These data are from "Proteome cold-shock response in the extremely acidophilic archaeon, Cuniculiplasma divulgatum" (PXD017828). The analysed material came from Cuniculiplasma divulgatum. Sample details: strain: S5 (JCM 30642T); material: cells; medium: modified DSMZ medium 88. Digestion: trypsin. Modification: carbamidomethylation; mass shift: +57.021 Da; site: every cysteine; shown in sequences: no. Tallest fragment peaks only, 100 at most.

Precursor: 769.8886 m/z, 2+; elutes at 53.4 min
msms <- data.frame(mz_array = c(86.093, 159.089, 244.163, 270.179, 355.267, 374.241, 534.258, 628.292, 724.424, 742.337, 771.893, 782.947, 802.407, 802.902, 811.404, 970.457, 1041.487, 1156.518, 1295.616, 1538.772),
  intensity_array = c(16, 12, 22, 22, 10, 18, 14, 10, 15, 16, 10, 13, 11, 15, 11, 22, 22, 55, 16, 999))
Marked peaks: 244.163 = y_2 +PK, 628.292 = y_6, 742.337 = y_7 +N, 970.457 = y_9 +DI, 1041.487 = y_10 +A, 1156.518 = y_11 +D, 270.179 = b_3 +VGL, 1295.616 = b_13, 1538.772 = p
Call: VGLIDADINGPDDPK (confidence 0.90)
Formula: C66H107N17O25 | Theoretical neutral mass: 1537.7624 Da | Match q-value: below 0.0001 | Protein match: Iron-sulfur cluster carrier protein (CPM_1883, A0A1N5WQI8) | Observed mass: 1537.763 Da | Order taken from the database: V1-L3, D7-I8, G10-D13, P14-K15